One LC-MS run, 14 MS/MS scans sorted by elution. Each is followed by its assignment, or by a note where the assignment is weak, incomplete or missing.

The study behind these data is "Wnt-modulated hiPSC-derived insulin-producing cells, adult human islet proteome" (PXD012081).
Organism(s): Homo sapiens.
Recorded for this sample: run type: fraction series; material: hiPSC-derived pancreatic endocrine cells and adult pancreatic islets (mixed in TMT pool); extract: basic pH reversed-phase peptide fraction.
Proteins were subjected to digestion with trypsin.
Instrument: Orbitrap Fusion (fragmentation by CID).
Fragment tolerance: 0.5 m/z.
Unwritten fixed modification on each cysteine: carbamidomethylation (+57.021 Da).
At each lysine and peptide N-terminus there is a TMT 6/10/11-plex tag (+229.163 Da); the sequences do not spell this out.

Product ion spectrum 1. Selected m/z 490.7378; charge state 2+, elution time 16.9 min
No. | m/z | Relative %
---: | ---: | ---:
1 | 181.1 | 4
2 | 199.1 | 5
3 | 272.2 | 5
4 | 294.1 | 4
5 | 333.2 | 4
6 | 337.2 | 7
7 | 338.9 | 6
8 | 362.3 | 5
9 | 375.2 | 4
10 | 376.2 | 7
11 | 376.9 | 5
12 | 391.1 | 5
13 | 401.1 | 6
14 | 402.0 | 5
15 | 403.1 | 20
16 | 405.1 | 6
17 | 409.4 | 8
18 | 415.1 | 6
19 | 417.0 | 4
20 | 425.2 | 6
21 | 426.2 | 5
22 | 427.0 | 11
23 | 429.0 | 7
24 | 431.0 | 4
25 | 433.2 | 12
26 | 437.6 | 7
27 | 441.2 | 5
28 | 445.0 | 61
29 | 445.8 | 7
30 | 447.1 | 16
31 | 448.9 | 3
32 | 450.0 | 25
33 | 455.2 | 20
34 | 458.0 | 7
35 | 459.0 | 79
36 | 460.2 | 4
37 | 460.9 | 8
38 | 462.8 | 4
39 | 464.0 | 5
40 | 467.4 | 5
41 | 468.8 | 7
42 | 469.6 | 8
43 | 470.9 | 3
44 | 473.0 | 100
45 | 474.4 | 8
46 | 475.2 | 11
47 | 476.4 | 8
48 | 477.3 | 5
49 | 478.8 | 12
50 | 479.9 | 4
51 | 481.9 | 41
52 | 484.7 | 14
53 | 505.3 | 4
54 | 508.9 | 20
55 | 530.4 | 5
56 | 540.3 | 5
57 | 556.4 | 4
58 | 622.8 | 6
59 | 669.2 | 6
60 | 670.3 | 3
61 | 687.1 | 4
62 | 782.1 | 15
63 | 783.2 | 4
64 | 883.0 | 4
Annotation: no assignments
First choice: no peptide assigned

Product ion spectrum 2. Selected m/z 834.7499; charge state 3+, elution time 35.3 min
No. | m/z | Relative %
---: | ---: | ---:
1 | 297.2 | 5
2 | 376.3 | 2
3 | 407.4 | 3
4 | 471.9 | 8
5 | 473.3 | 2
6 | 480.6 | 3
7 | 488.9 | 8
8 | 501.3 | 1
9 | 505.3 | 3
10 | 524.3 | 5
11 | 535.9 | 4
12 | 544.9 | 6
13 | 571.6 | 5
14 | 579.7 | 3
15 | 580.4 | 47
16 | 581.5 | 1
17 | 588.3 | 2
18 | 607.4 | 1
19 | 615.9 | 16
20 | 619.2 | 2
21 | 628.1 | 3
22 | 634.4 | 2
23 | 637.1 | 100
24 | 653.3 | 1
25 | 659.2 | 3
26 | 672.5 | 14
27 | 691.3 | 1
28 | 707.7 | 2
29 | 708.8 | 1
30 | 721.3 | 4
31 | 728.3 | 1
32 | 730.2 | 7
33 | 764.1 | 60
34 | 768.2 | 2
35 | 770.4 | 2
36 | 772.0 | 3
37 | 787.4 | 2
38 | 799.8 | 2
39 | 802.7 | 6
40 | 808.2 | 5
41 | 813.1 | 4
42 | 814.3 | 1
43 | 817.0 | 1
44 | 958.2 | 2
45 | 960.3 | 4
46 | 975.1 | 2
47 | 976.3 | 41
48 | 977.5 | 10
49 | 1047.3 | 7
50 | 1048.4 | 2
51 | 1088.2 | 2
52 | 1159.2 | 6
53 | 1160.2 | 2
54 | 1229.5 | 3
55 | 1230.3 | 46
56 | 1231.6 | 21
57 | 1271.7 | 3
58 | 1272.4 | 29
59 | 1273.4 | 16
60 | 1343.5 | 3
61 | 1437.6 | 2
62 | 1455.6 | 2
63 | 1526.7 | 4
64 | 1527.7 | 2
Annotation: {"721.3": "y4", "808.2": "y5", "976.3": "y7", "488.9": "y7^2+", "1047.3": "y8", "524.3": "y8^2+", "1272.4": "y10", "637.1": "y10^2+", "1343.5": "y11", "672.5": "y11^2+", "772.0": "y13^2+", "659.2": "b5", "730.2": "b6", "960.3": "b8", "1159.2": "b10", "580.4": "b10^2+", "1230.3": "b11", "615.9": "b11^2+", "1526.7": "b14", "764.1": "b14^2+", "813.1": "b7-H2O", "977.5": "y7 13C", "1048.4": "y8 13C", "1160.2": "b10 13C", "1273.4": "y10 13C", "1527.7": "b14 13C"}
First choice: GEGDAATEQAAPQAPASSEEK 99%

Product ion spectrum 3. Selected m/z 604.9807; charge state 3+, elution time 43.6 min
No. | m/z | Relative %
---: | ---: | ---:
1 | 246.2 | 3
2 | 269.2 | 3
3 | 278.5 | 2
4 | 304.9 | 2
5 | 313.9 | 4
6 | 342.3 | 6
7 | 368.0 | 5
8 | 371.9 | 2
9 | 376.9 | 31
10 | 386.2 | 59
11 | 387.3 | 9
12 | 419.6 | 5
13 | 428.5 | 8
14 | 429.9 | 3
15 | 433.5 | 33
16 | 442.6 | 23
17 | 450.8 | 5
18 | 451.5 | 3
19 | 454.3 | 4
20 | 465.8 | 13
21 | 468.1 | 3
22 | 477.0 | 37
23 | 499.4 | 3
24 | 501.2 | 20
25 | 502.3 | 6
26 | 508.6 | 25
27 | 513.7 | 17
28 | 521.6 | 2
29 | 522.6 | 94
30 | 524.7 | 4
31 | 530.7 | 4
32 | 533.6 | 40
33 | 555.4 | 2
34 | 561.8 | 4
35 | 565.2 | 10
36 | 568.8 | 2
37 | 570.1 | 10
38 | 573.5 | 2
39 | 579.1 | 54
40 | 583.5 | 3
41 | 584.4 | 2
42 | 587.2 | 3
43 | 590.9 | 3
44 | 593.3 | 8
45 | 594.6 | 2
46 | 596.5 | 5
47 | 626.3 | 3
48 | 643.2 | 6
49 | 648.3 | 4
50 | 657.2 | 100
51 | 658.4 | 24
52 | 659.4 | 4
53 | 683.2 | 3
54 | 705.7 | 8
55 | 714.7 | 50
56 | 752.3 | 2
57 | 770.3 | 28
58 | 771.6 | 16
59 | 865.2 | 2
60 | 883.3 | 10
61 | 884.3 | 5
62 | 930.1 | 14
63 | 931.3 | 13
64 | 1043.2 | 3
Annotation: {"386.2": "y3", "501.2": "y4", "657.2": "y6", "930.1": "y8", "465.8": "y8^2+", "454.3": "b2", "555.4": "b3", "626.3": "b4", "683.2": "b5", "883.3": "b7", "442.6": "b7^2+", "579.1": "b9^2+", "714.7": "b12^2+", "522.6": "y9^2+ or b8^2+", "570.1": "b9-H2O^2+ or b9-NH3^2+", "770.3": "y7 or b6", "387.3": "y3 13C", "502.3": "y4 13C", "658.4": "y6 13C", "884.3": "b7 13C"}
First choice: SHTAGSLCIGVDPNR 99%

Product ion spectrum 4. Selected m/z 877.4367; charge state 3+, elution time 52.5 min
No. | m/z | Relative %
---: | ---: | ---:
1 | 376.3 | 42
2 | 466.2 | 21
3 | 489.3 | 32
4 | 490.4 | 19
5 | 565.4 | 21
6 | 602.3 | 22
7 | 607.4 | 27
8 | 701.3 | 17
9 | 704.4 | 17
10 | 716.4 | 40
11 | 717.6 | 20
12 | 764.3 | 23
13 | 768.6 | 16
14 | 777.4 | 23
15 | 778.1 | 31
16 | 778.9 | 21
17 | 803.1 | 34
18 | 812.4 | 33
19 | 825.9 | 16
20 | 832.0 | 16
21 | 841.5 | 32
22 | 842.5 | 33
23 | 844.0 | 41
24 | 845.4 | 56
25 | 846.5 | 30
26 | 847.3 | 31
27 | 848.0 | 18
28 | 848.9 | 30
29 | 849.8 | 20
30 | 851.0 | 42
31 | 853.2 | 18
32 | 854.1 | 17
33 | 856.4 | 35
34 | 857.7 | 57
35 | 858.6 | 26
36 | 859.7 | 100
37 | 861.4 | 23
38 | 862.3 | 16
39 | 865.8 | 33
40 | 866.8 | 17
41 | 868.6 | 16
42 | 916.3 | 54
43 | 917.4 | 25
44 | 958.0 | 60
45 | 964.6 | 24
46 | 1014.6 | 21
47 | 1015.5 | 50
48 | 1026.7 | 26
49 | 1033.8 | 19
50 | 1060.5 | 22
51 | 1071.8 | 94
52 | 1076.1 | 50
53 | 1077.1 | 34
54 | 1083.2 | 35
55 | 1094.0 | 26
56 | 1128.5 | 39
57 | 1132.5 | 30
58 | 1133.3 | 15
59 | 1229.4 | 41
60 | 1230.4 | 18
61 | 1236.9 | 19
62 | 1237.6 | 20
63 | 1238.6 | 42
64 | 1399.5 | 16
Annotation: {"376.3": "y1", "489.3": "y2", "602.3": "y3", "716.4": "y4", "845.4": "y5", "916.3": "y6", "701.3": "y10^2+", "1033.8": "y16^2+", "1083.2": "y17^2+", "1132.5": "y18^2+", "466.2": "b2", "565.4": "b3", "812.4": "b5", "1229.4": "b9", "778.1": "b12^2+", "857.7": "b13^2+", "958.0": "b15^2+", "1071.8": "b17^2+", "1128.5": "b18^2+", "1399.5": "b11-H2O", "848.9": "b13-H2O^2+", "607.4": "y8^2+ or y14^3+", "717.6": "y4 13C", "846.5": "y5 13C", "917.4": "y6 13C", "1230.4": "b9 13C"}
First choice: HVVSCSSQDSTHCAENLLK 99%

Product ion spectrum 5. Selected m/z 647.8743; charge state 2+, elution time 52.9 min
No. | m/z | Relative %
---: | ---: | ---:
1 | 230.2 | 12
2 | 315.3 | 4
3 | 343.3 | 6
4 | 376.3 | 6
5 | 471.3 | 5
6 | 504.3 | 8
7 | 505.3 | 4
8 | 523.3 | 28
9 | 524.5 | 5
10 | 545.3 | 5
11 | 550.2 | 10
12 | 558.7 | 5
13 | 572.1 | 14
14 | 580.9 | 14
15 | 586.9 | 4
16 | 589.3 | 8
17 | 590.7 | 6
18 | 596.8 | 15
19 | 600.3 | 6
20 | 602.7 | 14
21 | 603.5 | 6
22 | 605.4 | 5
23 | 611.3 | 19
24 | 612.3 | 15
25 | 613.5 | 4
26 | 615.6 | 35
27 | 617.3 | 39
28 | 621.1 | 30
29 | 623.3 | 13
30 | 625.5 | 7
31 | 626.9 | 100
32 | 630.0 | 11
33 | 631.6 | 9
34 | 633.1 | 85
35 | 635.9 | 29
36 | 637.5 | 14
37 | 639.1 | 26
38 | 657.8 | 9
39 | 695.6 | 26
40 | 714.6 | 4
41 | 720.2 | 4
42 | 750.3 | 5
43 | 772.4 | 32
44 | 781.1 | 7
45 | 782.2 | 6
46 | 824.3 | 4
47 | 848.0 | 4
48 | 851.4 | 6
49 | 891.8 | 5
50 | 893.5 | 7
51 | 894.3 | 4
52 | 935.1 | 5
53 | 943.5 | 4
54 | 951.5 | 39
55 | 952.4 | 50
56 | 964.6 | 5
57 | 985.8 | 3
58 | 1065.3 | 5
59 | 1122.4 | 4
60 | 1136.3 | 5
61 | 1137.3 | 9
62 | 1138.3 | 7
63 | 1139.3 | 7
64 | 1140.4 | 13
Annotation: {"376.3": "y1", "523.3": "y2", "695.6": "y4", "952.4": "y6", "343.3": "b1", "471.3": "b2", "600.3": "b3", "772.4": "b5", "315.3": "a1", "639.1": "precursor-H2O^2+", "524.5": "y2 13C"}
First choice: IQEGDFK 70%

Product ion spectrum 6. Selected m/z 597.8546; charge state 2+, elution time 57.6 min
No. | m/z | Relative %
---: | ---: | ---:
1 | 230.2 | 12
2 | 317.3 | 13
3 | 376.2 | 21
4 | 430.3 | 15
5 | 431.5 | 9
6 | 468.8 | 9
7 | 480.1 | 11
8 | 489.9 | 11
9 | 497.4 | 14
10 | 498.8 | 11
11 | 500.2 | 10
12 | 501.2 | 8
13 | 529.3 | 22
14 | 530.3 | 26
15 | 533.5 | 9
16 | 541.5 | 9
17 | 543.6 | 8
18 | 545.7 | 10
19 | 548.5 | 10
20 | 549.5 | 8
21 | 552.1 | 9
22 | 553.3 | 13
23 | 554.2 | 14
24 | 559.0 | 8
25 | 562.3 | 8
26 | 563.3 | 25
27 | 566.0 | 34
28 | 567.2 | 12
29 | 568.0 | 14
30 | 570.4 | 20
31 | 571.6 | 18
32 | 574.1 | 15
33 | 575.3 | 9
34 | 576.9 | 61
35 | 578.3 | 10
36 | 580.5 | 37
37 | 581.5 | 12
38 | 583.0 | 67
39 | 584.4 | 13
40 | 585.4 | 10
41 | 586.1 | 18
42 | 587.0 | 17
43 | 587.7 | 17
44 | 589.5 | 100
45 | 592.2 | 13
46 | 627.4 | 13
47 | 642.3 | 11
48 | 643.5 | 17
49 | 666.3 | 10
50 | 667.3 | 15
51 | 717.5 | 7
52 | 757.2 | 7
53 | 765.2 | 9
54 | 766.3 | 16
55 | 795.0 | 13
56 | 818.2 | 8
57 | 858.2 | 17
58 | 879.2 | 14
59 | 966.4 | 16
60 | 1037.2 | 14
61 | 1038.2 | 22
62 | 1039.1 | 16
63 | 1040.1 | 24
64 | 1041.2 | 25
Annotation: {"553.3": "y5", "666.3": "y6", "317.3": "b1", "430.3": "b2", "529.3": "b3", "642.3": "b4"}
First choice: SLVLGGTYR 90%

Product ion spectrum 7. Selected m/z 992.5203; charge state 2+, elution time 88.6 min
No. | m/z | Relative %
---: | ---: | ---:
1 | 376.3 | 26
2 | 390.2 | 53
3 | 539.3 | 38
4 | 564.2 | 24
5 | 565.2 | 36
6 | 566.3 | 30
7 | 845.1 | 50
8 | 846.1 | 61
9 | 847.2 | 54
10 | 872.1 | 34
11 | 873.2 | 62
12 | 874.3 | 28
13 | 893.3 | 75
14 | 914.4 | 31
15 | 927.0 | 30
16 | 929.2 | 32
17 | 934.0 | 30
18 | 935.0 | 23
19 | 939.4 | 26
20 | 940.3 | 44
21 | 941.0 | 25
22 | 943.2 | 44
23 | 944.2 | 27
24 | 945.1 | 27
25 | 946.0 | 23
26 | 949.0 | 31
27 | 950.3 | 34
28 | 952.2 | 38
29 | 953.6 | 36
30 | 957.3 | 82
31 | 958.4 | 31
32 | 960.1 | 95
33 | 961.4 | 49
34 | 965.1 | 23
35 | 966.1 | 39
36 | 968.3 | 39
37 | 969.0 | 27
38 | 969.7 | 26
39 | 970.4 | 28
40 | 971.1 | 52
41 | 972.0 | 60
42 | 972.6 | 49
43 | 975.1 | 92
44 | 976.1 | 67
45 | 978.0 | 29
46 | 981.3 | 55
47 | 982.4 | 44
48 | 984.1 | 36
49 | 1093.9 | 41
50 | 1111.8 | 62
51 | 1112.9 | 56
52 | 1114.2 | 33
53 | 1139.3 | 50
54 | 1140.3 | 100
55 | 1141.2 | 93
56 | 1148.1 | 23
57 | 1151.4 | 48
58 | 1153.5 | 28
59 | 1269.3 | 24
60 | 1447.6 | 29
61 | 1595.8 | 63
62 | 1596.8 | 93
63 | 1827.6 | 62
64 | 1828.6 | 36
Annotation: {"376.3": "y1", "539.3": "y2", "1139.3": "y8", "390.2": "b1", "845.1": "b6", "1151.4": "b10-H2O"}
First choice: CPAGTEPAVGFEYK 90%

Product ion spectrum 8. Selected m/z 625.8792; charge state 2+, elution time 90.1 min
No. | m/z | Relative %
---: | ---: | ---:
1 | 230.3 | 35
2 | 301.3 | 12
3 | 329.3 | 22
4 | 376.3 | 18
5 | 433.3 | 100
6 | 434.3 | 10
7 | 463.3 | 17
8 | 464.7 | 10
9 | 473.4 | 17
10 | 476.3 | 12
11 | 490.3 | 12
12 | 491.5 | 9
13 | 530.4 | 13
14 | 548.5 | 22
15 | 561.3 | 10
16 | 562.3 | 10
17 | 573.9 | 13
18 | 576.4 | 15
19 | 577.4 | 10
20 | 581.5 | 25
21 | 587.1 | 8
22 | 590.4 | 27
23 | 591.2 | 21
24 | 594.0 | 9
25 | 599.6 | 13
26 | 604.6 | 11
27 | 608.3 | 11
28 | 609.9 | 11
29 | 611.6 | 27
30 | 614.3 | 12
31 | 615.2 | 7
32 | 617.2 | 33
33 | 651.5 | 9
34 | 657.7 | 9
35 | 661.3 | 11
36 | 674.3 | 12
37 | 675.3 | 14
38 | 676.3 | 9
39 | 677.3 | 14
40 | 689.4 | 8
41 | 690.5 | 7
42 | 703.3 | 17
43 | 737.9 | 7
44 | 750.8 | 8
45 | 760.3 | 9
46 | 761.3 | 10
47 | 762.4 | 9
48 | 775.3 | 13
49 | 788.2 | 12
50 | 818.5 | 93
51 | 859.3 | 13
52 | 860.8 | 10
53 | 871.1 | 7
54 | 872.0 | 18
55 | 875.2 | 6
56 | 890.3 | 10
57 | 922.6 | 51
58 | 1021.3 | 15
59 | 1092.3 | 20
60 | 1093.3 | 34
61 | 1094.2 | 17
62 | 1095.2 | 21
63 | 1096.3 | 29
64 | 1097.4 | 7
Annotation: {"376.3": "y1", "433.3": "y2", "922.6": "y6", "329.3": "b1", "476.3": "b2", "590.4": "b3", "818.5": "b5", "530.4": "y3-H2O", "301.3": "a1", "617.2": "precursor-H2O^2+", "434.3": "y2 13C"}
First choice: VFNLDGK 99%

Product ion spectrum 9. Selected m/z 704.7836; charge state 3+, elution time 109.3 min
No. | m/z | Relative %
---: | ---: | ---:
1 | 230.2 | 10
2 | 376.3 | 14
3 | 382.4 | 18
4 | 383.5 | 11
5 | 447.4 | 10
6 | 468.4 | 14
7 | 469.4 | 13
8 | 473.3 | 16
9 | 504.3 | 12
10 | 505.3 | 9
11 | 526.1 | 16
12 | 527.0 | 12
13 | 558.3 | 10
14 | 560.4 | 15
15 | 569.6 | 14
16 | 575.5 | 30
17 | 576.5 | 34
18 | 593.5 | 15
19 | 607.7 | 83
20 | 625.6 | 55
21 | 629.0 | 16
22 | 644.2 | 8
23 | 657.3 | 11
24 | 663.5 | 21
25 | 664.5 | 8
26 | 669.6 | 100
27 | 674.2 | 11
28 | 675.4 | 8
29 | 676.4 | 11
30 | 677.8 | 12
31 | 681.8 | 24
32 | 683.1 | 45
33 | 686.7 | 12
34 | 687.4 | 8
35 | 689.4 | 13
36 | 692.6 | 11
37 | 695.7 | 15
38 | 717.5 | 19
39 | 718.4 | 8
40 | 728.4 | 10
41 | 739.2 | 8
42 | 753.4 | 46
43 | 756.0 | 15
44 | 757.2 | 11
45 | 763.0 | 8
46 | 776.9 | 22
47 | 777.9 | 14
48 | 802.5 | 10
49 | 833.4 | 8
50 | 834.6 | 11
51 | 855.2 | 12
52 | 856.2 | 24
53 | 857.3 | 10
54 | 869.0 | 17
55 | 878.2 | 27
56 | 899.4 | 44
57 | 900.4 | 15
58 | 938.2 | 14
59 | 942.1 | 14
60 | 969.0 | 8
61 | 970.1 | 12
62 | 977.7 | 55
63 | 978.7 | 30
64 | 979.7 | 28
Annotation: {"376.3": "y1", "560.4": "y3", "689.4": "y4", "802.5": "y5", "899.4": "y6", "629.0": "y7^2+", "728.4": "y9^2+", "834.6": "y11^2+", "878.2": "y12^2+", "558.3": "b3", "657.3": "b4", "856.2": "b6", "607.7": "b7^2+", "776.9": "b10^2+", "833.4": "b11^2+", "869.0": "b12^2+ or y12-H2O^2+", "857.3": "b6 13C", "900.4": "y6 13C"}
First choice: QSIVQAKPLEIAK 99%

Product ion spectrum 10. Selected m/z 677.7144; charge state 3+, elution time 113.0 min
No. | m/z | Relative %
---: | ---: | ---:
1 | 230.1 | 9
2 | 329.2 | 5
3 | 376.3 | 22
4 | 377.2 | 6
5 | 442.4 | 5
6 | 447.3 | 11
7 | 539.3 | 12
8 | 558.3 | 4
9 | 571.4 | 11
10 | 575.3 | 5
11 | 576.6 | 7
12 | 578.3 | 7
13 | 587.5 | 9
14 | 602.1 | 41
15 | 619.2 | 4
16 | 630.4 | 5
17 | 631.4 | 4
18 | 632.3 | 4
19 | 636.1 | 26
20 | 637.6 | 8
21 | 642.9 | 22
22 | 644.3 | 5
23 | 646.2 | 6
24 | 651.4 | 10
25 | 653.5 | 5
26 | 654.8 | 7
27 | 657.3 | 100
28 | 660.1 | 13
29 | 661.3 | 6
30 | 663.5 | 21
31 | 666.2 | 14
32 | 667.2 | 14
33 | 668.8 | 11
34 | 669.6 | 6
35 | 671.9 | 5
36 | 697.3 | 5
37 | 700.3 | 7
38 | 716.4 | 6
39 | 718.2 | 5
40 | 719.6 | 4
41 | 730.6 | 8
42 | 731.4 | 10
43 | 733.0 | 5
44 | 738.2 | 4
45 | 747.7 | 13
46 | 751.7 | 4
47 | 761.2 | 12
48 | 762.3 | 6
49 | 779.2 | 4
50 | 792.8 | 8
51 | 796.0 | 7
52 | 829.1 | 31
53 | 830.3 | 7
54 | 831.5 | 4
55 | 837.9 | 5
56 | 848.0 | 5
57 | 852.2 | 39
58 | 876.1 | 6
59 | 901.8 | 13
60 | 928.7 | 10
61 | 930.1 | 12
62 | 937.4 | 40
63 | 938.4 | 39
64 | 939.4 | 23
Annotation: {"376.3": "y1", "447.3": "y2", "575.3": "y3", "602.1": "y8^2+", "666.2": "y9^2+", "852.2": "y12^2+", "329.2": "b1", "442.4": "b2", "571.4": "b3", "578.3": "b8^2+", "636.1": "b9^2+", "558.3": "y3-NH3", "377.2": "y1 13C"}
First choice: VLEEELGRDWQAK 95%

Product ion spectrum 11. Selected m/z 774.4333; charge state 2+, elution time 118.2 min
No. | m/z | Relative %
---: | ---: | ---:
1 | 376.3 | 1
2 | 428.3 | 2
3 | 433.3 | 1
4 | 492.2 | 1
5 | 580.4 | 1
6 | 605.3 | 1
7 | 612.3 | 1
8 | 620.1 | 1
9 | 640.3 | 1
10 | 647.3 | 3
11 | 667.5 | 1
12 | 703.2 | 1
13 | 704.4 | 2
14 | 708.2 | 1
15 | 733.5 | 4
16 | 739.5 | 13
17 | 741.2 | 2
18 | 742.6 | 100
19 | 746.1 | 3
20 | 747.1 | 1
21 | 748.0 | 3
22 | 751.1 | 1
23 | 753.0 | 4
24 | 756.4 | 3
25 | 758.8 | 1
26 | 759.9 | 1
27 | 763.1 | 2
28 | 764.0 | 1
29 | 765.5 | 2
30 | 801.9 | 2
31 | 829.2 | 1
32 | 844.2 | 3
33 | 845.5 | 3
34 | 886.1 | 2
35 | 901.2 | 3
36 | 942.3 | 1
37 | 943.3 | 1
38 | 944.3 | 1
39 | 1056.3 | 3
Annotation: {"765.5": "precursor-H2O^2+"}
First choice: M(ox)DLVTYFGK 90%

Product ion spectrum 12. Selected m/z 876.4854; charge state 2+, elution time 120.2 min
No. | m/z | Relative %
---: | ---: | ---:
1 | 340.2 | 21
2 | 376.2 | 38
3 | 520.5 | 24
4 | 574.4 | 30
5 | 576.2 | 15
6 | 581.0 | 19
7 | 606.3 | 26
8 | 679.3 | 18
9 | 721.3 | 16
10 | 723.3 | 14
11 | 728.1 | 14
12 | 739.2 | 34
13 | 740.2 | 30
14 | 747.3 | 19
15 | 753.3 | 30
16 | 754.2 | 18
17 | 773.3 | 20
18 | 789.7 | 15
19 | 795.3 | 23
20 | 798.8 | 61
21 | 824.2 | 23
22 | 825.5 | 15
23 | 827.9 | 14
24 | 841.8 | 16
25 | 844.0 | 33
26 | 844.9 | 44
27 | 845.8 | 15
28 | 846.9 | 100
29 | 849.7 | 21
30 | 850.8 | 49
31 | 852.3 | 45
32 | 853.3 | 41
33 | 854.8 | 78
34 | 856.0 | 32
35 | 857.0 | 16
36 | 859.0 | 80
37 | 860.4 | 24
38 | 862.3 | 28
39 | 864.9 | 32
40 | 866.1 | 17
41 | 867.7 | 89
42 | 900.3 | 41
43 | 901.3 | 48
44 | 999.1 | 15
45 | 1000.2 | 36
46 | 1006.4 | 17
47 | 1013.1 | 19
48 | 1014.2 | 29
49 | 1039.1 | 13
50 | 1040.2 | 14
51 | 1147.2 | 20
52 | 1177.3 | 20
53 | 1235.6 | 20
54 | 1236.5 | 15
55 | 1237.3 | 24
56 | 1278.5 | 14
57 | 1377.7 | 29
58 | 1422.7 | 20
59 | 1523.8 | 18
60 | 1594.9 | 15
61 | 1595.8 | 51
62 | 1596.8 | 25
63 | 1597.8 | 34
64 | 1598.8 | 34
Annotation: {"376.2": "y1", "606.3": "y3", "753.3": "y4", "900.3": "y5", "576.2": "b4", "739.2": "b5", "852.3": "b6", "867.7": "precursor-H2O^2+", "754.2": "y4 13C"}
First choice: TGSTYIFFTEK 90%

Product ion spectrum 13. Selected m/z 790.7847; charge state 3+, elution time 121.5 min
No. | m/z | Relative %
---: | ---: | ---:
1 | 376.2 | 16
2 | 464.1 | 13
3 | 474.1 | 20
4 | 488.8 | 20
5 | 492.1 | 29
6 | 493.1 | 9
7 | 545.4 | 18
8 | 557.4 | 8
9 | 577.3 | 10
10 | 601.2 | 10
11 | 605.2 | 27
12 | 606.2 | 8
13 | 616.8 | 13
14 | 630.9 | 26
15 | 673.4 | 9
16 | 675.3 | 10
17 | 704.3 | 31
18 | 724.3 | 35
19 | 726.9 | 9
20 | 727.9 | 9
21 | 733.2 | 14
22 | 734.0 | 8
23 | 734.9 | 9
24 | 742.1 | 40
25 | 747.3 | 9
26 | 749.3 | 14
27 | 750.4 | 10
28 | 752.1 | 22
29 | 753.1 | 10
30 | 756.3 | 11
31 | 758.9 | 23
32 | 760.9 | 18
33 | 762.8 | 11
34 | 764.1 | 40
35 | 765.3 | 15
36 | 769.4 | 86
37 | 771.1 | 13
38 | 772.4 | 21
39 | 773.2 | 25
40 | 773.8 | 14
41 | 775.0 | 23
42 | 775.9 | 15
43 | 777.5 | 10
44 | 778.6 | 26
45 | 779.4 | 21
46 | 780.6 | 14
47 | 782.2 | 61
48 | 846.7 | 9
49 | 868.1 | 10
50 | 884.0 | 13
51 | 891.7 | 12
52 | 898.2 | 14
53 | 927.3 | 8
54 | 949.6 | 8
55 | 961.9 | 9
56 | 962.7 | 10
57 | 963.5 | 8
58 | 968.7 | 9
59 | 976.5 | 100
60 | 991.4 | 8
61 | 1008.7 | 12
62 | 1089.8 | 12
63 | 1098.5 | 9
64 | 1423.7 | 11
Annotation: no assignments
First choice: unknown

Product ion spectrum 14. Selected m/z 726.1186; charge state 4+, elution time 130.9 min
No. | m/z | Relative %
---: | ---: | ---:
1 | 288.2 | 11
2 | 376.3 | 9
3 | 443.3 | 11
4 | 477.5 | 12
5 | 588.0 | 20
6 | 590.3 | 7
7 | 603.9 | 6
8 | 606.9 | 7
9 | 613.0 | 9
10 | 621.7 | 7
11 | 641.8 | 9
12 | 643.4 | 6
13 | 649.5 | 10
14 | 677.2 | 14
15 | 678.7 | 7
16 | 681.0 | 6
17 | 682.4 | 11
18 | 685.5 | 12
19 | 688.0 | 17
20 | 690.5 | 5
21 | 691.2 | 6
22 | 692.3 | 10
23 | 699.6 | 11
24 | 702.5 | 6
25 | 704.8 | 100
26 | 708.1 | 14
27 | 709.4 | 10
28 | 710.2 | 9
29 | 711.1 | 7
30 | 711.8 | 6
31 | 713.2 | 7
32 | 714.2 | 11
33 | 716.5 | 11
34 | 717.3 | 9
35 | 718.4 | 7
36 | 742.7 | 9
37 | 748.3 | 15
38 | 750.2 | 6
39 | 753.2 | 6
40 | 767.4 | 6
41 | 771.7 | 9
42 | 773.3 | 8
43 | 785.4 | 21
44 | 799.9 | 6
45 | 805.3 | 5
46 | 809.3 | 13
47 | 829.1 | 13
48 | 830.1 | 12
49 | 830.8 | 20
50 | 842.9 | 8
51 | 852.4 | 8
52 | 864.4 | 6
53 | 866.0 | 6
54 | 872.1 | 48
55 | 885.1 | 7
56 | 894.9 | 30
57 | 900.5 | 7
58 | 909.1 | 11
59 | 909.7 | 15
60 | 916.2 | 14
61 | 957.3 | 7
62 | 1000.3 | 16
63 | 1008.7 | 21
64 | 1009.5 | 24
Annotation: {"288.2": "y2", "677.2": "y5", "748.3": "y6", "443.3": "y7^2+", "1000.3": "y8", "621.7": "y10^2+", "864.4": "y15^2+", "588.0": "b6^2+", "688.0": "b8^2+", "716.5": "b9^2+", "830.8": "b11^2+", "894.9": "b12^2+", "1009.5": "b14^2+", "872.1": "b19^3+", "829.1": "y14^2+ or b18^3+"}
First choice: EEITKDAEGLDEIDHAEMELR 99%